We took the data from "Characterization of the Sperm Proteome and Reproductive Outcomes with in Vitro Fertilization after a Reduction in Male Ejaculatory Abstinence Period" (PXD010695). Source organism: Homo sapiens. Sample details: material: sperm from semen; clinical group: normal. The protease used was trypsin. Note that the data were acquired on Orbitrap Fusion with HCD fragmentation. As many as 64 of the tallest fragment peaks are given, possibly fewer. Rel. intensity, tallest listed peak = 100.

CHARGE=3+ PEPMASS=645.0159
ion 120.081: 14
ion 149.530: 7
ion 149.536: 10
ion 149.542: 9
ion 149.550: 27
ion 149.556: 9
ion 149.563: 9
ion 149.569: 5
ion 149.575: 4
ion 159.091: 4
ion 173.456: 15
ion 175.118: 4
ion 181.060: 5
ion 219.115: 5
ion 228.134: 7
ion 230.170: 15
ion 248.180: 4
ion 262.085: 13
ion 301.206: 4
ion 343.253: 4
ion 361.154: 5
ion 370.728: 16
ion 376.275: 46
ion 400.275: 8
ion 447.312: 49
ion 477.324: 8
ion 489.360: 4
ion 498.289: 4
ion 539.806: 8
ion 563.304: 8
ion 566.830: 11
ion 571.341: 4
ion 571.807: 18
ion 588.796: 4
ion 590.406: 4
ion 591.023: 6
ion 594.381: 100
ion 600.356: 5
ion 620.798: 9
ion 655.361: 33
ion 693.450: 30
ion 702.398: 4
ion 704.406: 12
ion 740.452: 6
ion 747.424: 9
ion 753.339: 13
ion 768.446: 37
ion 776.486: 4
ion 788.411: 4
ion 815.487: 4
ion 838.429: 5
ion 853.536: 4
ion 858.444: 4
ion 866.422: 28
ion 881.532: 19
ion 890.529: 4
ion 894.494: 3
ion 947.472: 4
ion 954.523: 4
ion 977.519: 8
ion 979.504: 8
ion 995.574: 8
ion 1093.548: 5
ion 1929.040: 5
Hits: {"[+229.1629]-AVAS[+79.9663]DILNM[+15.9949]VFAK[+229.1629]": 0.95}
PTMs: a TMT 6/10/11-plex tag on the N-terminus, phosphorylation on S4, oxidation on M9 and a TMT 6/10/11-plex tag on K13
Molecular formula: C78[13C]8H144N17[15N]2O26PS
Calculated monoisotopic mass: 1932.0197 Da
Intensity explained: 61%
Cleavages seen: 10 of 12
Taxon: Homo sapiens
Observed mass: 1932.026 Da
Order not fixed by the main ion series: A3-D5
Peak annotations: 594.381 y3, 447.312 y2, 376.275 y1, 768.446 b6-H3PO4, 655.361 b5-H3PO4, 693.450 y4, 866.422 b6, 881.532 b7-H3PO4, 230.170 whole tag, 120.081 imm F, 753.339 b5, 262.085 internal NM[+15.9949], 995.574 b8-H3PO4, 979.504 b7, 400.275 b2, 228.134 internal LN, 361.154 internal NM[+15.9949]V, 838.429 a6, 1093.548 b8, 301.206 b1, 890.529 y6-CH4SO, 954.523 y6, 776.486 y5-CH4SO